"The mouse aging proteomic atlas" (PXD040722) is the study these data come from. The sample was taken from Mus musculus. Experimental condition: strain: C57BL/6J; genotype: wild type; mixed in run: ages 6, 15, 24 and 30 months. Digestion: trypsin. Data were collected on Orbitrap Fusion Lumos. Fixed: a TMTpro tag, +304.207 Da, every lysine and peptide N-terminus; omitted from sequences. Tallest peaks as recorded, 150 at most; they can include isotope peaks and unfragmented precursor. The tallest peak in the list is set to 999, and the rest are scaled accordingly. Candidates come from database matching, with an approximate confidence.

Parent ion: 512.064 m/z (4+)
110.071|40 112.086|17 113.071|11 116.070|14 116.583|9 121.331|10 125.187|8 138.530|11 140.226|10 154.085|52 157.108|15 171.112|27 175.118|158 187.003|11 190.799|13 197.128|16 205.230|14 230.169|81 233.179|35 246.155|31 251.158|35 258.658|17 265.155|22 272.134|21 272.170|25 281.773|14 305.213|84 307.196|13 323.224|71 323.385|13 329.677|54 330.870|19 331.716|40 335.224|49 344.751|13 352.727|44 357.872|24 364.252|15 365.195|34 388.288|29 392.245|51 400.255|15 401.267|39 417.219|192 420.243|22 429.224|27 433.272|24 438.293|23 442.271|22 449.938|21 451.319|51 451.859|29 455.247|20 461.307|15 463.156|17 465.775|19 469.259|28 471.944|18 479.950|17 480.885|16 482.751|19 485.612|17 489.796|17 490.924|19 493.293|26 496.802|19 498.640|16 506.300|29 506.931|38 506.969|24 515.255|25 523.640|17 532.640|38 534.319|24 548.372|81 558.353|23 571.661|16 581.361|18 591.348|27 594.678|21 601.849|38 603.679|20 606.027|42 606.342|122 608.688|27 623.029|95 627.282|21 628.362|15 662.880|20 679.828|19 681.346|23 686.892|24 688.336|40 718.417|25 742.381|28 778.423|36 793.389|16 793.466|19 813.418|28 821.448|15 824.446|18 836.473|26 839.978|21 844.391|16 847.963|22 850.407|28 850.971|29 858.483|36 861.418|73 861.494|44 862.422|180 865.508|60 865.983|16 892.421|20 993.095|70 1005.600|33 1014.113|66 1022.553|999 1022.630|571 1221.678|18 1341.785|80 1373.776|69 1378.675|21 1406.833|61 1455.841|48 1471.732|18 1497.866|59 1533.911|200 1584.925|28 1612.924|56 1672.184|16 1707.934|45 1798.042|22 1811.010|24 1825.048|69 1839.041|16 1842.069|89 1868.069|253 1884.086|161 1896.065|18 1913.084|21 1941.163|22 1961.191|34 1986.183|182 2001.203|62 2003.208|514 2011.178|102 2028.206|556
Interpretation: RSRPETGRPRPK
Probability: 0.90
Close rivals: n/a
Molecular formula: C75[13C]14H155N27[15N]4O23; Monoisotopic mass: 2044.2263 Da; Matched intensity: 6%; Backbone bonds with an ion: 6 of 11; Measured neutral mass: 2044.227 Da; Stretches of unproven order: S2-R3, P4-E5, T6-R8, P9-R10
Assigned peaks: [(112.086, "R-NH3 immonium"), (305.213, "intact tag"), (352.727, "b3 2+"), (392.245, "b4-H2O 2+"), (401.267, "y4 2+"), (451.319, "y1"), (465.775, "b5 2+"), (548.372, "y2"), (558.353, "y7 2+"), (1497.866, "b10"), (1584.925, "y11")]